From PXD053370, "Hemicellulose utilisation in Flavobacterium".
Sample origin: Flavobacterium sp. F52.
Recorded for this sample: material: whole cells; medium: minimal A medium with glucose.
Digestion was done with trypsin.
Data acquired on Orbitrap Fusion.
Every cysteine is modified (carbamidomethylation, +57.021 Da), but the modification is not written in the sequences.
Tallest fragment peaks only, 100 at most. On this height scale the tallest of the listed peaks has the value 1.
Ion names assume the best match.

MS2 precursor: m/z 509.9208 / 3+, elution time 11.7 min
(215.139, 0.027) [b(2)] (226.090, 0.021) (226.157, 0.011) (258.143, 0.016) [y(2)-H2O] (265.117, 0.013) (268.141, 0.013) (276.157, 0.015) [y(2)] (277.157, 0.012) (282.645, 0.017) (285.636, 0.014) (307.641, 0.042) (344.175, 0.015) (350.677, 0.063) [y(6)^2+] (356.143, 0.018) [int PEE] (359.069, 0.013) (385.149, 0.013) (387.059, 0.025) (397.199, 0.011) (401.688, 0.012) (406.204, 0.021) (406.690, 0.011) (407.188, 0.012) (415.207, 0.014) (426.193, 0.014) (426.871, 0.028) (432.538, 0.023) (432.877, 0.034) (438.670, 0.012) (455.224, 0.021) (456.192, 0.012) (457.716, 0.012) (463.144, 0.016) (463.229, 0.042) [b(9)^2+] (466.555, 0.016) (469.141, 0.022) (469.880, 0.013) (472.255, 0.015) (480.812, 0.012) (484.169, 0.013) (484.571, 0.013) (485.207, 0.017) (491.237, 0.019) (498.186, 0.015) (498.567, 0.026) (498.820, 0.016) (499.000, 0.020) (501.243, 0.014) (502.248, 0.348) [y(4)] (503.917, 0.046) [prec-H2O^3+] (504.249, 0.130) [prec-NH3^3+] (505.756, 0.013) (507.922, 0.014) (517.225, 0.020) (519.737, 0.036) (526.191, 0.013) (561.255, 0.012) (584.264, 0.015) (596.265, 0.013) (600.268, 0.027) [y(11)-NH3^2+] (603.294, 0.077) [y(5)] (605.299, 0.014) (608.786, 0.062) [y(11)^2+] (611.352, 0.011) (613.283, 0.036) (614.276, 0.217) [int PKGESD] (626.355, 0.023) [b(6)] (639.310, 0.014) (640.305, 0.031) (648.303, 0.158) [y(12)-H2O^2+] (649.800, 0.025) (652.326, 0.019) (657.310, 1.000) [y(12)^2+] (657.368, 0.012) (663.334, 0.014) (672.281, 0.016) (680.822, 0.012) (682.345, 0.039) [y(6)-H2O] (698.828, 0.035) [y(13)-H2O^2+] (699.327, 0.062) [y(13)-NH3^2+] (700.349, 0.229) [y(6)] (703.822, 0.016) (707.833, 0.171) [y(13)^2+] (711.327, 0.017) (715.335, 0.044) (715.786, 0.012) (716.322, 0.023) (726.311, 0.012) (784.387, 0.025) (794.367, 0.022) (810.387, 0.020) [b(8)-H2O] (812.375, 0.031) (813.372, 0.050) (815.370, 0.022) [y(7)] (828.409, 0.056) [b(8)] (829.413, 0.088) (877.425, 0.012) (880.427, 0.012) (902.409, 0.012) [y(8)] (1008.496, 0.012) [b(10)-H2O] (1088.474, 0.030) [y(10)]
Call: ITPKGESDPTPEEK
Confidence: 99%
Close rivals: none close
PTMs: none
Molecular formula: C65H106N16O26
Theoretical neutral mass: 1526.7464 Da
Precursor error: -3.8 ppm
Intensity explained: 68%
Bond coverage: 10 of 13
Measured neutral mass: 1526.741 Da